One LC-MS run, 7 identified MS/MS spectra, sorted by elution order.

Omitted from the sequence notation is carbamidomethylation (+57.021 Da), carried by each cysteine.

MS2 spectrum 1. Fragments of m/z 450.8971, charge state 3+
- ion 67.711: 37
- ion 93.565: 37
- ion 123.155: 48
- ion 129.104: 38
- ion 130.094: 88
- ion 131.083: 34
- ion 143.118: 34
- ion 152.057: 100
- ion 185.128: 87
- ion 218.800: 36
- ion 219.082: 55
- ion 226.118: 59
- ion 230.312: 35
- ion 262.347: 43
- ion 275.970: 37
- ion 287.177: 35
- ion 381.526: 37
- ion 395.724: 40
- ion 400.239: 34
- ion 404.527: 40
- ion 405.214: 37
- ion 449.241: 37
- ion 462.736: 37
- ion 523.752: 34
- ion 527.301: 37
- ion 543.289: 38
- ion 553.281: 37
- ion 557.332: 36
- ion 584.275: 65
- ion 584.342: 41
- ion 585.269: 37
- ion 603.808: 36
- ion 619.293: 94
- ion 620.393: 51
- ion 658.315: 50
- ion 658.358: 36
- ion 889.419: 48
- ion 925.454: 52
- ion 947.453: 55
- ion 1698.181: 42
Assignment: IAGGQDKQGFAMK (prob. 90%)
Chemical formula: C58H95N17O18S | Protein: 40S ribosomal protein S6 (CHLRE_09g400650v5, A8J1G8) | Location: 52-64
Fragment matches:
- ion 67.711: 37 <unassigned>
- ion 93.565: 37 <unassigned>
- ion 123.155: 48 <unassigned>
- ion 129.104: 38 <unassigned>
- ion 130.094: 88 <unassigned>
- ion 131.083: 34 <unassigned>
- ion 143.118: 34 <unassigned>
- ion 152.057: 100 <unassigned>
- ion 185.128: 87 <b2+>
- ion 218.800: 36 <unassigned>
- ion 219.082: 55 <unassigned>
- ion 226.118: 59 <unassigned>
- ion 230.312: 35 <unassigned>
- ion 262.347: 43 <unassigned>
- ion 275.970: 37 <unassigned>
- ion 287.177: 35 <unassigned>
- ion 381.526: 37 <unassigned>
- ion 395.724: 40 <unassigned>
- ion 400.239: 34 <unassigned>
- ion 404.527: 40 <unassigned>
- ion 405.214: 37 <y7++>
- ion 449.241: 37 <unassigned>
- ion 462.736: 37 <y8++>
- ion 523.752: 34 <unassigned>
- ion 527.301: 37 <unassigned>
- ion 543.289: 38 <unassigned>
- ion 553.281: 37 <y5+>
- ion 557.332: 36 <unassigned>
- ion 584.275: 65 <unassigned>
- ion 584.342: 41 <unassigned>
- ion 585.269: 37 <unassigned>
- ion 603.808: 36 <unassigned>
- ion 619.293: 94 <y12++>
- ion 620.393: 51 <unassigned>
- ion 658.315: 50 <unassigned>
- ion 658.358: 36 <unassigned>
- ion 889.419: 48 <unassigned>
- ion 925.454: 52 <unassigned>
- ion 947.453: 55 <unassigned>
- ion 1698.181: 42 <unassigned>

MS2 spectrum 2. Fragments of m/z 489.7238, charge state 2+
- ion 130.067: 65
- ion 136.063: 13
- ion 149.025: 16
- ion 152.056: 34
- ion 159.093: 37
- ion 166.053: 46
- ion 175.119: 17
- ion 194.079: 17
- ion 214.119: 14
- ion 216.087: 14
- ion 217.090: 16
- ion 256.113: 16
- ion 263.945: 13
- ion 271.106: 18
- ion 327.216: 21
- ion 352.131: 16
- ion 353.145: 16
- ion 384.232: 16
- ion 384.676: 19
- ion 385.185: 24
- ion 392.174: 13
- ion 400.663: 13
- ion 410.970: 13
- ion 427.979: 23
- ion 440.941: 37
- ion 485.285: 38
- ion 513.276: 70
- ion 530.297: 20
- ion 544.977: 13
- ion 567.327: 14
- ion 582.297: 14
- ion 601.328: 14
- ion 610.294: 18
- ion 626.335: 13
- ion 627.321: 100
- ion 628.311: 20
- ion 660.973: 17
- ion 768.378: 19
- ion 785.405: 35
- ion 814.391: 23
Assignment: RVAGENWM[+15.9949] (prob. 99%)
Chemical formula: C41H63N13O13S | Protein: Citrate synthase (CHLRE_03g149100v5, A0A2K3DVJ7) | Location: 488-495
Fragment matches:
- ion 130.067: 65 <unassigned>
- ion 136.063: 13 <unassigned>
- ion 149.025: 16 <unassigned>
- ion 152.056: 34 <unassigned>
- ion 159.093: 37 <Imm-W>
- ion 166.053: 46 <y1+>
- ion 175.119: 17 <unassigned>
- ion 194.079: 17 <unassigned>
- ion 214.119: 14 <unassigned>
- ion 216.087: 14 <unassigned>
- ion 217.090: 16 <unassigned>
- ion 256.113: 16 <unassigned>
- ion 263.945: 13 <unassigned>
- ion 271.106: 18 <unassigned>
- ion 327.216: 21 <b3+>
- ion 352.131: 16 <y2+>
- ion 353.145: 16 <unassigned>
- ion 384.232: 16 <b4+>
- ion 384.676: 19 <unassigned>
- ion 385.185: 24 <unassigned>
- ion 392.174: 13 <unassigned>
- ion 400.663: 13 <unassigned>
- ion 410.970: 13 <unassigned>
- ion 427.979: 23 <unassigned>
- ion 440.941: 37 <unassigned>
- ion 485.285: 38 <a5+>
- ion 513.276: 70 <b5+>
- ion 530.297: 20 <unassigned>
- ion 544.977: 13 <unassigned>
- ion 567.327: 14 <unassigned>
- ion 582.297: 14 <unassigned>
- ion 601.328: 14 <unassigned>
- ion 610.294: 18 <b6-NH3+>
- ion 626.335: 13 <unassigned>
- ion 627.321: 100 <b6+>
- ion 628.311: 20 <unassigned>
- ion 660.973: 17 <unassigned>
- ion 768.378: 19 <unassigned>
- ion 785.405: 35 <unassigned>
- ion 814.391: 23 <unassigned>

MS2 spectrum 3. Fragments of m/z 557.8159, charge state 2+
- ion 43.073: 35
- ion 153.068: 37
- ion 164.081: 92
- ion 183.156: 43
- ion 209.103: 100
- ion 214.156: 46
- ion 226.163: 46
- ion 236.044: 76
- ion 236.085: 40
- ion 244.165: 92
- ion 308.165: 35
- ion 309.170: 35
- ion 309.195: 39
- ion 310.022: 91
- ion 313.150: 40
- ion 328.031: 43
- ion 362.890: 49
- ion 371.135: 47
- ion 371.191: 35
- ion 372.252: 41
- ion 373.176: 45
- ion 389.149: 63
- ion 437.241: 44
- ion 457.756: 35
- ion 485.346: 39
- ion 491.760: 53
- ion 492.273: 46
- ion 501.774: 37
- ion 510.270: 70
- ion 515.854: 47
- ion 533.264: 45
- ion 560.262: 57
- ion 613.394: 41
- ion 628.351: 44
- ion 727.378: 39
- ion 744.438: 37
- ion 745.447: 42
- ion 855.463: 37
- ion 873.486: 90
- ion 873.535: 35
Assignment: LQEMQLKPK (prob. 98%)
Chemical formula: C49H87N13O14S | Protein: rRNA 2'-O-methyltransferase fibrillarin (CHLRE_02g077300v5, A8IA86) | Location: 280-288
Fragment matches:
- ion 43.073: 35 <unassigned>
- ion 153.068: 37 <unassigned>
- ion 164.081: 92 <unassigned>
- ion 183.156: 43 <unassigned>
- ion 209.103: 100 <unassigned>
- ion 214.156: 46 <a2+>
- ion 226.163: 46 <unassigned>
- ion 236.044: 76 <unassigned>
- ion 236.085: 40 <unassigned>
- ion 244.165: 92 <y2+>
- ion 308.165: 35 <unassigned>
- ion 309.170: 35 <unassigned>
- ion 309.195: 39 <unassigned>
- ion 310.022: 91 <unassigned>
- ion 313.150: 40 <unassigned>
- ion 328.031: 43 <unassigned>
- ion 362.890: 49 <unassigned>
- ion 371.135: 47 <internal QEM-H2O>
- ion 371.191: 35 <b3+>
- ion 372.252: 41 <unassigned>
- ion 373.176: 45 <unassigned>
- ion 389.149: 63 <internal QEM>
- ion 437.241: 44 <y7++>
- ion 457.756: 35 <unassigned>
- ion 485.346: 39 <y4+>
- ion 491.760: 53 <unassigned>
- ion 492.273: 46 <y8-H2O++>
- ion 501.774: 37 <unassigned>
- ion 510.270: 70 <unassigned>
- ion 515.854: 47 <unassigned>
- ion 533.264: 45 <unassigned>
- ion 560.262: 57 <unassigned>
- ion 613.394: 41 <y5+>
- ion 628.351: 44 <unassigned>
- ion 727.378: 39 <unassigned>
- ion 744.438: 37 <y6+>
- ion 745.447: 42 <unassigned>
- ion 855.463: 37 <y7-H2O+>
- ion 873.486: 90 <y7+>
- ion 873.535: 35 <unassigned>

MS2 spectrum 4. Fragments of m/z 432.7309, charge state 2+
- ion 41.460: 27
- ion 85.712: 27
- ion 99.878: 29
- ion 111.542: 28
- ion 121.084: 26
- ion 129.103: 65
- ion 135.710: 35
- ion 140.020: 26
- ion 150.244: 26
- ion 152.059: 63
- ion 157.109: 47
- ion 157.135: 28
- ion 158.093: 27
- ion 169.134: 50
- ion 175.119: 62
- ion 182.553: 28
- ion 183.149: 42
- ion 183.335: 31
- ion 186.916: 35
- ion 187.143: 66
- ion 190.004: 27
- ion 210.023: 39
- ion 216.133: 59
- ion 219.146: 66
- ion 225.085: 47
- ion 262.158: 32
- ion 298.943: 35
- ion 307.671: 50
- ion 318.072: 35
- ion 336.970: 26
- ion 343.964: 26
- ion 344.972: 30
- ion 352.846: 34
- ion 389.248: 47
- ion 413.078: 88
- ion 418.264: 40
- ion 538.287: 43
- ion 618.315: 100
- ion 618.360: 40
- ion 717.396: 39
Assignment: FVNDTIR (prob. 90%)
Chemical formula: C38H61N11O12 | Protein: Cwf15/Cwc15 cell cycle control protein (CHLRE_24g755447v5, A0A2K3CN43) | Location: 216-222
Fragment matches:
- ion 41.460: 27 <unassigned>
- ion 85.712: 27 <unassigned>
- ion 99.878: 29 <unassigned>
- ion 111.542: 28 <unassigned>
- ion 121.084: 26 <unassigned>
- ion 129.103: 65 <unassigned>
- ion 135.710: 35 <unassigned>
- ion 140.020: 26 <unassigned>
- ion 150.244: 26 <unassigned>
- ion 152.059: 63 <unassigned>
- ion 157.109: 47 <y1-H2O+>
- ion 157.135: 28 <unassigned>
- ion 158.093: 27 <y1-NH3+>
- ion 169.134: 50 <unassigned>
- ion 175.119: 62 <y1+>
- ion 182.553: 28 <unassigned>
- ion 183.149: 42 <unassigned>
- ion 183.335: 31 <unassigned>
- ion 186.916: 35 <unassigned>
- ion 187.143: 66 <unassigned>
- ion 190.004: 27 <unassigned>
- ion 210.023: 39 <unassigned>
- ion 216.133: 59 <unassigned>
- ion 219.146: 66 <a2+>
- ion 225.085: 47 <unassigned>
- ion 262.158: 32 <unassigned>
- ion 298.943: 35 <unassigned>
- ion 307.671: 50 <unassigned>
- ion 318.072: 35 <unassigned>
- ion 336.970: 26 <unassigned>
- ion 343.964: 26 <unassigned>
- ion 344.972: 30 <unassigned>
- ion 352.846: 34 <unassigned>
- ion 389.248: 47 <y3+>
- ion 413.078: 88 <unassigned>
- ion 418.264: 40 <unassigned>
- ion 538.287: 43 <unassigned>
- ion 618.315: 100 <y5+>
- ion 618.360: 40 <unassigned>
- ion 717.396: 39 <y6+>

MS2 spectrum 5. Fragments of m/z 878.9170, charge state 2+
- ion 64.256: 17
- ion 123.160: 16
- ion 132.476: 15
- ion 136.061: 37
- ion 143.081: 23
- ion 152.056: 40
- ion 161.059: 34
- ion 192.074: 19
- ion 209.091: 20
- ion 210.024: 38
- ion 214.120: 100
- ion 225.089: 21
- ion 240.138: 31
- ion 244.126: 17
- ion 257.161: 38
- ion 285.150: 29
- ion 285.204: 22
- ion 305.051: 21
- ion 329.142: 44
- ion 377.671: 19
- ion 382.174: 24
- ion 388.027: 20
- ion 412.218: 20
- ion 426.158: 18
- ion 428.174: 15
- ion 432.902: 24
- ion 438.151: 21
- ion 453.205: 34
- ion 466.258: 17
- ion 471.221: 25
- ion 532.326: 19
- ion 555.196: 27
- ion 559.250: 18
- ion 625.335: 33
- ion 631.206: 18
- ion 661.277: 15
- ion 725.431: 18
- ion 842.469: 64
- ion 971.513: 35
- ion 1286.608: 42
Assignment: AAAAADADEEPAAATAAAAK (prob. 90%)
Chemical formula: C72H117N21O30 | Protein: Thymocyte nuclear protein 1 (CHLRE_12g497650v5, A8JGL4) | Location: 66-85
Fragment matches:
- ion 64.256: 17 <unassigned>
- ion 123.160: 16 <unassigned>
- ion 132.476: 15 <unassigned>
- ion 136.061: 37 <unassigned>
- ion 143.081: 23 <b2+>
- ion 152.056: 40 <unassigned>
- ion 161.059: 34 <unassigned>
- ion 192.074: 19 <unassigned>
- ion 209.091: 20 <unassigned>
- ion 210.024: 38 <unassigned>
- ion 214.120: 100 <b3+>
- ion 225.089: 21 <unassigned>
- ion 240.138: 31 <unassigned>
- ion 244.126: 17 <unassigned>
- ion 257.161: 38 <a4+>
- ion 285.150: 29 <b4+>
- ion 285.204: 22 <unassigned>
- ion 305.051: 21 <unassigned>
- ion 329.142: 44 <internal AAAD>
- ion 377.671: 19 <unassigned>
- ion 382.174: 24 <unassigned>
- ion 388.027: 20 <unassigned>
- ion 412.218: 20 <internal PAAAT>
- ion 426.158: 18 <unassigned>
- ion 428.174: 15 <unassigned>
- ion 432.902: 24 <unassigned>
- ion 438.151: 21 <unassigned>
- ion 453.205: 34 <b6-H2O+>
- ion 466.258: 17 <unassigned>
- ion 471.221: 25 <b6+>
- ion 532.326: 19 <unassigned>
- ion 555.196: 27 <unassigned>
- ion 559.250: 18 <unassigned>
- ion 625.335: 33 <unassigned>
- ion 631.206: 18 <unassigned>
- ion 661.277: 15 <unassigned>
- ion 725.431: 18 <unassigned>
- ion 842.469: 64 <y10+>
- ion 971.513: 35 <y11+>
- ion 1286.608: 42 <y14+>

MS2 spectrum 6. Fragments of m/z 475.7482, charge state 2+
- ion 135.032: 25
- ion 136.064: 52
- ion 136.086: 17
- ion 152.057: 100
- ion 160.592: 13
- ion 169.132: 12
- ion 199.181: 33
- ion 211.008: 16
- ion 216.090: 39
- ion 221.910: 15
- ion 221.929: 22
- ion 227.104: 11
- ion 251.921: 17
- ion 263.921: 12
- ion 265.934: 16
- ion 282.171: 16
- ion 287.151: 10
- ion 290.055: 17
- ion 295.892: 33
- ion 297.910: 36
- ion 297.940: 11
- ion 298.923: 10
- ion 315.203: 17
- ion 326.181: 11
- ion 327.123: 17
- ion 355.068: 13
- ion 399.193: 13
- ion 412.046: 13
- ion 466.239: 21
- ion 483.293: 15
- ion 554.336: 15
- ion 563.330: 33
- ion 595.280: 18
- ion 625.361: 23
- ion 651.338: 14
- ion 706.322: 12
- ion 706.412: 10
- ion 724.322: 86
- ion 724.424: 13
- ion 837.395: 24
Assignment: LLEEQYR (prob. 98%)
Chemical formula: C42H67N11O14 | Protein: BZIP domain-containing protein (CHLRE_16g680588v5, A0A2K3CU17) | Location: 353-359
Fragment matches:
- ion 135.032: 25 <unassigned>
- ion 136.064: 52 <unassigned>
- ion 136.086: 17 <unassigned>
- ion 152.057: 100 <unassigned>
- ion 160.592: 13 <unassigned>
- ion 169.132: 12 <unassigned>
- ion 199.181: 33 <a2+>
- ion 211.008: 16 <unassigned>
- ion 216.090: 39 <unassigned>
- ion 221.910: 15 <unassigned>
- ion 221.929: 22 <unassigned>
- ion 227.104: 11 <unassigned>
- ion 251.921: 17 <unassigned>
- ion 263.921: 12 <unassigned>
- ion 265.934: 16 <unassigned>
- ion 282.171: 16 <unassigned>
- ion 287.151: 10 <unassigned>
- ion 290.055: 17 <unassigned>
- ion 295.892: 33 <unassigned>
- ion 297.910: 36 <unassigned>
- ion 297.940: 11 <unassigned>
- ion 298.923: 10 <unassigned>
- ion 315.203: 17 <unassigned>
- ion 326.181: 11 <unassigned>
- ion 327.123: 17 <unassigned>
- ion 355.068: 13 <unassigned>
- ion 399.193: 13 <unassigned>
- ion 412.046: 13 <unassigned>
- ion 466.239: 21 <y3+>
- ion 483.293: 15 <unassigned>
- ion 554.336: 15 <unassigned>
- ion 563.330: 33 <unassigned>
- ion 595.280: 18 <y4+>
- ion 625.361: 23 <unassigned>
- ion 651.338: 14 <unassigned>
- ion 706.322: 12 <y5-H2O+>
- ion 706.412: 10 <unassigned>
- ion 724.322: 86 <y5+>
- ion 724.424: 13 <unassigned>
- ion 837.395: 24 <y6+>

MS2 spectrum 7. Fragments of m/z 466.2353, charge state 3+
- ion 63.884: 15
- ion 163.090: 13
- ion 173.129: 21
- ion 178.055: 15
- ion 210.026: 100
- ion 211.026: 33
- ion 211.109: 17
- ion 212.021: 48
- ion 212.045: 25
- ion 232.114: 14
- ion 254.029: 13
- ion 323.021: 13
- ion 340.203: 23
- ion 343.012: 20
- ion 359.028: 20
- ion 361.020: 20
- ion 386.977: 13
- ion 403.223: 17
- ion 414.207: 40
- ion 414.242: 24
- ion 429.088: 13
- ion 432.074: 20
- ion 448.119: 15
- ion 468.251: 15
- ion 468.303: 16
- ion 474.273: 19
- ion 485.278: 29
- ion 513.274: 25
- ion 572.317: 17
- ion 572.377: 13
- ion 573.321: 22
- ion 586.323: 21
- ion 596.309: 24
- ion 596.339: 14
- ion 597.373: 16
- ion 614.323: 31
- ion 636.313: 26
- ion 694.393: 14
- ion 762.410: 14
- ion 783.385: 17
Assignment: RAGEVTFSQVM[+15.9949]R (prob. 90%)
Chemical formula: C58H97N19O19S | Protein: RRM domain-containing protein (CHLRE_01g026450v5, A8HQ72) | Location: 191-202
Fragment matches:
- ion 63.884: 15 <unassigned>
- ion 163.090: 13 <unassigned>
- ion 173.129: 21 <unassigned>
- ion 178.055: 15 <unassigned>
- ion 210.026: 100 <unassigned>
- ion 211.026: 33 <unassigned>
- ion 211.109: 17 <unassigned>
- ion 212.021: 48 <unassigned>
- ion 212.045: 25 <unassigned>
- ion 232.114: 14 <unassigned>
- ion 254.029: 13 <unassigned>
- ion 323.021: 13 <unassigned>
- ion 340.203: 23 <unassigned>
- ion 343.012: 20 <unassigned>
- ion 359.028: 20 <unassigned>
- ion 361.020: 20 <unassigned>
- ion 386.977: 13 <unassigned>
- ion 403.223: 17 <unassigned>
- ion 414.207: 40 <b4+>
- ion 414.242: 24 <unassigned>
- ion 429.088: 13 <unassigned>
- ion 432.074: 20 <unassigned>
- ion 448.119: 15 <unassigned>
- ion 468.251: 15 <unassigned>
- ion 468.303: 16 <unassigned>
- ion 474.273: 19 <unassigned>
- ion 485.278: 29 <a5+>
- ion 513.274: 25 <b5+>
- ion 572.317: 17 <y5-CH4SO+>
- ion 572.377: 13 <unassigned>
- ion 573.321: 22 <unassigned>
- ion 586.323: 21 <unassigned>
- ion 596.309: 24 <b6-H2O+>
- ion 596.339: 14 <unassigned>
- ion 597.373: 16 <unassigned>
- ion 614.323: 31 <b6+>
- ion 636.313: 26 <y5+>
- ion 694.393: 14 <unassigned>
- ion 762.410: 14 <unassigned>
- ion 783.385: 17 <y6+>

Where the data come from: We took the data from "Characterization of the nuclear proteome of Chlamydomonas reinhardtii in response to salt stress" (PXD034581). The sample analysed here came from Chlamydomonas reinhardtii. The study examines how the green alga Chlamydomonas reinhardtii adapts to moderate salt stress, which raises neutral lipid content without slowing growth. Exponential-phase cultures were given 0.1 M NaCl or plain TAP medium for 24 hours, and the nuclear proteome was compared in three biological replicates per condition. Sample details: strain: CC-503 cw92 mt+; material: cells; extract: nuclear proteins; medium: TAP medium; time: 24 h. The digest was prepared with trypsin. The data come from maXis.